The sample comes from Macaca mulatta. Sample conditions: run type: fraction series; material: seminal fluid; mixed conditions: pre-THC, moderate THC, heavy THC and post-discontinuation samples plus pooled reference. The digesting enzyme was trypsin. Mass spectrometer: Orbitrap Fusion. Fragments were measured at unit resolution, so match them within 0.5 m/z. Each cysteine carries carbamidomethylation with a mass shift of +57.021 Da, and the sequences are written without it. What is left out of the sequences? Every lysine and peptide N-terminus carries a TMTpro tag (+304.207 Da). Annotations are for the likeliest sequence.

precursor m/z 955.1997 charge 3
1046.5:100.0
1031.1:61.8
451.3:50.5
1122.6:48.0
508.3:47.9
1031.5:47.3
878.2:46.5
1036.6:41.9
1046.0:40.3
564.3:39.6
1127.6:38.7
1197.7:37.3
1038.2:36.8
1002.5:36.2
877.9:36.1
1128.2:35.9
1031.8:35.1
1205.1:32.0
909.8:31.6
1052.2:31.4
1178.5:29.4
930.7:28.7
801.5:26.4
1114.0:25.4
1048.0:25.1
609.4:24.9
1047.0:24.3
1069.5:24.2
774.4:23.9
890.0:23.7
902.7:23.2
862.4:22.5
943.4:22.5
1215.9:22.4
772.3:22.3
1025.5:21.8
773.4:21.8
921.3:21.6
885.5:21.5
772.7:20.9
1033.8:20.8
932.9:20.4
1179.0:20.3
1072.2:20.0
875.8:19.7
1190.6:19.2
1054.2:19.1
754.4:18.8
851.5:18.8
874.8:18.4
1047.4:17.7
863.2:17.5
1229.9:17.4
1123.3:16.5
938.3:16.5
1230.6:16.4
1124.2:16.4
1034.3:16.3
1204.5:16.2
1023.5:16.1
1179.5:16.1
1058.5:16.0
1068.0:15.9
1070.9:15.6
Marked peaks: y1 (451.3) | y2 (508.3) | y7²⁺ (564.3) | y3 (609.4) | y4-H2O (754.4) | y4 (772.3) | y11²⁺ (774.4) | y13²⁺ (874.8) | y5 (885.5) | b7 (1002.5) | y16²⁺ (1038.2) | b17²⁺ (1046.5) | y7 (1127.6) | b18²⁺ (1128.2) | b19²⁺ (1178.5)
Putative peptide: TAALQNVNISGSFELQ[+0.9840]LYTGK
Confidence: moderate, 65%
Competing matches: TAALQNVNISGSFELQLYTGK via the M+1 peak (very low, 30%)
The extra dalton could be deamidation or an isotope peak.